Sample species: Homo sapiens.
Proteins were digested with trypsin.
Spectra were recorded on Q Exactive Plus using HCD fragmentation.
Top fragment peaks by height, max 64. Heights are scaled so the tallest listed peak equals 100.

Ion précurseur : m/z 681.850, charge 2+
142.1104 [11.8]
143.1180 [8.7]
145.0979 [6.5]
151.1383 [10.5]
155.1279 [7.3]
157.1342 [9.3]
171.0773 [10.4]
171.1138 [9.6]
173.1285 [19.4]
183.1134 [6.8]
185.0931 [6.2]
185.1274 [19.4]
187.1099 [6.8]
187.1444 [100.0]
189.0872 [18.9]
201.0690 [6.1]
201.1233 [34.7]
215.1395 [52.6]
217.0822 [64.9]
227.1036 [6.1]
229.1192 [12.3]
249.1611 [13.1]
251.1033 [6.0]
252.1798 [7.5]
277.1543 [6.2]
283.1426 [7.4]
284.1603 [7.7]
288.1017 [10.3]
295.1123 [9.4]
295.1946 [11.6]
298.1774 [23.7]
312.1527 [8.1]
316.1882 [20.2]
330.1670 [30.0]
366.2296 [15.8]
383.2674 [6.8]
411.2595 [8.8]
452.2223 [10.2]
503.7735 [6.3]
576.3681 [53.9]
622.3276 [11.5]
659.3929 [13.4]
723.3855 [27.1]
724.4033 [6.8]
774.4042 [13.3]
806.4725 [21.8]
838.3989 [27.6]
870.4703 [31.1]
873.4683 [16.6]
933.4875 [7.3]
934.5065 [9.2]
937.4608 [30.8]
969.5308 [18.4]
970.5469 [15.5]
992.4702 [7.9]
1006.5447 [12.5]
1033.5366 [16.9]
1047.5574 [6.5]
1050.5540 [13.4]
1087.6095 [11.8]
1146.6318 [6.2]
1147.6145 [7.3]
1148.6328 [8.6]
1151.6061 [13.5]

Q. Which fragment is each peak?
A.
y1 151.1383
a2 189.0872
b2 217.0822
y3 295.1946
b3-H2O 312.1527
b3 330.1670
y4 366.2296
y6 576.3681
y11-H2O(2+) 622.3276
y8-CH4SO 806.4725
y8 870.4703
y9-CH4SO 969.5308
y9 1033.5366
y10 1146.6318

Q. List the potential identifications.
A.
1. TDLYFM(ox)PLAGSK(+4) (prob. 0.99)